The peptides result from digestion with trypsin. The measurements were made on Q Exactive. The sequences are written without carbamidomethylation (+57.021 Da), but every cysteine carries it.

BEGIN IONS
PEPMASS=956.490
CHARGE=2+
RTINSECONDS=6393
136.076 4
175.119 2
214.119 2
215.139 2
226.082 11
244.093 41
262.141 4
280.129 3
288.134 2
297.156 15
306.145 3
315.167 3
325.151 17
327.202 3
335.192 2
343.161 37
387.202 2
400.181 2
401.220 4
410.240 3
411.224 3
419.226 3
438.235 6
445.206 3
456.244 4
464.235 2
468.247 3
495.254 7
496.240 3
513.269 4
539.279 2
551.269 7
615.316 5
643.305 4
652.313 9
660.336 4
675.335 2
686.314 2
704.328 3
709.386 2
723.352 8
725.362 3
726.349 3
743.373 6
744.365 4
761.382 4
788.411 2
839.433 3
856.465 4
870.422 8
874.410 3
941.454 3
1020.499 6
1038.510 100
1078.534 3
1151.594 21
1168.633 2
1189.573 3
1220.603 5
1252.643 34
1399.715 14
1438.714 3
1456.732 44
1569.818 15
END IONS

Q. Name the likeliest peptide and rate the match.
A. ENVLGFTLPAFATSESTK [high, 99%]

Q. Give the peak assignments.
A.
* 1038.51 = y10
* 1456.73 = y14
* 244.09 = b2
* 343.16 = b3
* 1252.64 = y12
* 1151.59 = y11
* 325.15 = b3-H2O
* 1569.82 = y15
* 1399.72 = y13
* 226.08 = b2-H2O
* 652.31 = y6
* 870.42 = y8
* 723.35 = y7
* 551.27 = y5
* 495.25 = b5-H2O
* 438.24 = b4-H2O
* 743.37 = b7-H2O
* 1020.50 = y10-H2O
* 660.34 = b6
* 513.27 = b5
* 456.24 = b4
* 761.38 = b7
* 643.31 = b6-NH3
* 1438.71 = y14-H2O
* 315.17 = a3
* 496.24 = b5-NH3
* 941.45 = y9
* 419.23 = int(LGFT)
* 306.15 = int(GFT)
* 327.20 = int(NVL)
* 387.20 = int(PAFA)
* 335.19 = y3
* 214.12 = int(NV)
* 464.24 = y4
* 288.13 = int(GFT-H2O)
* 215.14 = int(TL)

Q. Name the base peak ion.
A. The ion y10 gives the peak at m/z 1038.510; it corresponds to the last 10 residues (PAFATSESTK), charge 1+.